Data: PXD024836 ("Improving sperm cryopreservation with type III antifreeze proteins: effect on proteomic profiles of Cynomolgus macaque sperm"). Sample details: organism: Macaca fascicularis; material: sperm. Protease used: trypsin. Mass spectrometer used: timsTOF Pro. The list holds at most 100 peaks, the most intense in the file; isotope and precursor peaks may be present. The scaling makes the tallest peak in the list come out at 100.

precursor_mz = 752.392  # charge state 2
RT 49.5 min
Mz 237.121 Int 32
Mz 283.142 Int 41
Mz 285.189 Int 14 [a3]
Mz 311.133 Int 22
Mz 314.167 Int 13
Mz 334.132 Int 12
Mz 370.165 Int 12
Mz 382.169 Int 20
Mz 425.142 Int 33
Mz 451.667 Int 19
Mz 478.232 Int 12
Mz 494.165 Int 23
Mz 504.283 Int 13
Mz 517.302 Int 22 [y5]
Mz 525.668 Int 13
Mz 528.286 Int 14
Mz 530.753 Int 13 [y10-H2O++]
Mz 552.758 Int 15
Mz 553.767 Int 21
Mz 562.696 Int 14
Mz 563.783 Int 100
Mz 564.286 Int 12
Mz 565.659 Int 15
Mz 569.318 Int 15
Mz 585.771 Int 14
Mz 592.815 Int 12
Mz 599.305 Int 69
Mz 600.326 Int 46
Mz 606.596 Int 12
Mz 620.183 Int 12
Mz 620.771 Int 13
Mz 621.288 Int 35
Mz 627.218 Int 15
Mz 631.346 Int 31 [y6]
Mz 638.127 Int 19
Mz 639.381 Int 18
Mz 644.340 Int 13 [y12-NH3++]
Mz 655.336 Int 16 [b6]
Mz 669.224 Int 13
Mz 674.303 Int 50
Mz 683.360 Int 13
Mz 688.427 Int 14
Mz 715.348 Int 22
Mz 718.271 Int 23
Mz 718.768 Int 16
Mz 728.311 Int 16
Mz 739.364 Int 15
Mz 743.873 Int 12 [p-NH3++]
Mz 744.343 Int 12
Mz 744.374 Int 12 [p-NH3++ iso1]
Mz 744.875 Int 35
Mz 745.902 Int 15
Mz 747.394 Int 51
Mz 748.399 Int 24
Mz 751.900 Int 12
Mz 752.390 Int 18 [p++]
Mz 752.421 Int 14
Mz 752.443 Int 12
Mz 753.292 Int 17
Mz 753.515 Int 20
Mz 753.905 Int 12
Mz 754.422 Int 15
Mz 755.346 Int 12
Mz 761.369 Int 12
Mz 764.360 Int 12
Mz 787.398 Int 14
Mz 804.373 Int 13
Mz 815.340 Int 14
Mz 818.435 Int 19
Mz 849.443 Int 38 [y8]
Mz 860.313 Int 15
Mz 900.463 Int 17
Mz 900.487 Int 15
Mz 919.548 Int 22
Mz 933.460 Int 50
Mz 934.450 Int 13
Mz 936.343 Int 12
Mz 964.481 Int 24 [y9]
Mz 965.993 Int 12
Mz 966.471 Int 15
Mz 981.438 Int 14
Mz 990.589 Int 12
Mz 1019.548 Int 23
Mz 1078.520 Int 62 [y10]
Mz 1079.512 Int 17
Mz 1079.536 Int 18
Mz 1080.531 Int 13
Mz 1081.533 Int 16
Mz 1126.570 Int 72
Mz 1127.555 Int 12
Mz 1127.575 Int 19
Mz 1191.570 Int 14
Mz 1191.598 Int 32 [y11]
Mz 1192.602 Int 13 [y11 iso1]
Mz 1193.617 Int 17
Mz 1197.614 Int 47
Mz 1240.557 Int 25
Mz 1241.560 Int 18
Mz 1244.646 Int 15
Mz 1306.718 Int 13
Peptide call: AQIINDAFNLASAR, probability 90%
Modified residues: none | Chemical formula: C65H106N20O21 | Neutral mass: 1502.769 Da